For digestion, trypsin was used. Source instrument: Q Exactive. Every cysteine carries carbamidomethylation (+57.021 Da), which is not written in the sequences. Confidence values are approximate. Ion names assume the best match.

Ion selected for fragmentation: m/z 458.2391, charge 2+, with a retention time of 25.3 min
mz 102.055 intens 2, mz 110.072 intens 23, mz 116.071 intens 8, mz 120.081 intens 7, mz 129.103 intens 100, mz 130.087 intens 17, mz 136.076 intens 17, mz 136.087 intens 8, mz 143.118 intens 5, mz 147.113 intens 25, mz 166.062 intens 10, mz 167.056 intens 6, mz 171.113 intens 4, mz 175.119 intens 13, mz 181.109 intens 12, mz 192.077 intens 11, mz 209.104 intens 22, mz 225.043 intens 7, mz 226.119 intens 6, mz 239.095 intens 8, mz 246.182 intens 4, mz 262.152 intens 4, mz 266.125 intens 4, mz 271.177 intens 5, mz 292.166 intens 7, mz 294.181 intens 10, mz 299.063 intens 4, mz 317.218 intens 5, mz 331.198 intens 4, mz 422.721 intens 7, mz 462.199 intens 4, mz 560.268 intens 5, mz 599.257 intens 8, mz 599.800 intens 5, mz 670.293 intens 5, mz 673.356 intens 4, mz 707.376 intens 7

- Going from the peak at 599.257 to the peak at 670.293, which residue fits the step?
  Difference 71.036, in line with alanine (A) (residue mass 71.037).

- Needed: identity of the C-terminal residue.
  That is lysine (K).

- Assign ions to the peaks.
  y1 +K at 147.11; y2 +V at 246.18; y3 +A at 317.22; y7 at 707.38; y8(2+) +H at 422.72; b2 +AH at 209.10; b3 +G at 266.13; b6 +AFD at 599.26; b7 +A at 670.29; y1-H2O at 129.10; y1-NH3 at 130.09; a2 at 181.11; immonium H at 110.07; immonium F at 120.08

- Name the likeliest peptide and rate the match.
  AHGAFDAVK (prob. 0.99)